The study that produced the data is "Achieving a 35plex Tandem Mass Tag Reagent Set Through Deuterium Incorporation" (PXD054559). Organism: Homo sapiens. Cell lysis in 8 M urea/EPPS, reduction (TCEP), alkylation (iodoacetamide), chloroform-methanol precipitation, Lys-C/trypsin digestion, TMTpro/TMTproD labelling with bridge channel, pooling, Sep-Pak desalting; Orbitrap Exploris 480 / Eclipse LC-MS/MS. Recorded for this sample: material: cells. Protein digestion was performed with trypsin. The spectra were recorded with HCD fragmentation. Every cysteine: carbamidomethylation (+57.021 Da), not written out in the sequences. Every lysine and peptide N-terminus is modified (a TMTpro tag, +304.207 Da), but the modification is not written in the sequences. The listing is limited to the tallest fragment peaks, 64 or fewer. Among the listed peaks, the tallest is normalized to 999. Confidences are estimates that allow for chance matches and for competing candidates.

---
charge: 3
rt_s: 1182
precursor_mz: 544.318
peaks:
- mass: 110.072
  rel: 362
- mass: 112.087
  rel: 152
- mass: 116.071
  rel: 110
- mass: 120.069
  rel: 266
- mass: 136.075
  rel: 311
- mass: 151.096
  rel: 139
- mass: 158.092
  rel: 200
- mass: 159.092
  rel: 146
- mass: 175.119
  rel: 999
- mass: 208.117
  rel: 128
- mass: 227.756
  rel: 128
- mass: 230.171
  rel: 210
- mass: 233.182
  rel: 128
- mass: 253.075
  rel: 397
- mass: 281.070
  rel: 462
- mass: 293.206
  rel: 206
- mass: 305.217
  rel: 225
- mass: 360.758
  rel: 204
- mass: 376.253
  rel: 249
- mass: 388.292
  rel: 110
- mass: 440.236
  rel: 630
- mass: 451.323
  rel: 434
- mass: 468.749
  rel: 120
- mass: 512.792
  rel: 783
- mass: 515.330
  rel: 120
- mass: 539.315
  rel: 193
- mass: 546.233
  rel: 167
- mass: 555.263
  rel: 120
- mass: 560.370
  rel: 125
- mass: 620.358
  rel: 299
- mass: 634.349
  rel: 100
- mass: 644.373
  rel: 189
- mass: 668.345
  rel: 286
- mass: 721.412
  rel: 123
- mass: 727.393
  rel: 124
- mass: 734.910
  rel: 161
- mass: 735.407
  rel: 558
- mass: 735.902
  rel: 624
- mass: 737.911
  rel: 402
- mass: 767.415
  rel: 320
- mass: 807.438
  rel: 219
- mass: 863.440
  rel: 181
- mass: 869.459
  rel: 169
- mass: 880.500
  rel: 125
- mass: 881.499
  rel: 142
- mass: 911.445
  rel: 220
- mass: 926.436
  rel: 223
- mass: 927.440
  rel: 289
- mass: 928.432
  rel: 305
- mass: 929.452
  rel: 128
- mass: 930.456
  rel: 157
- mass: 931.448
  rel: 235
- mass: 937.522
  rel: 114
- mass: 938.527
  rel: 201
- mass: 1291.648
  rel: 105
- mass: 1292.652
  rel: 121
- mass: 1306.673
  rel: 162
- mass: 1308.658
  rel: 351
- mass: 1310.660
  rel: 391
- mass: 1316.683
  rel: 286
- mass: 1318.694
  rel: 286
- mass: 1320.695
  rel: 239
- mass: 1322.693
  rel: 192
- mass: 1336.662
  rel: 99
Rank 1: AYQEDLKR 0.90
Modifications: only the fixed ones | Formula: C60[13C]14H121N15[15N]4O21 | Intensity explained: 17% | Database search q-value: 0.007 | From protein: WW domain-binding protein 4 (WBP4, O75554) | Location: 75-82 | Protein's organism: Homo sapiens | Measured neutral mass: 1629.932 Da
Matched peaks:
- 175.119: y1
- 360.758: y3 2+
- 376.253: b1
- 539.315: b2
- 911.445: b5
- 158.092: y1-NH3
- 112.087: imm R-NH3
- 136.075: imm Y
- 305.217: whole tag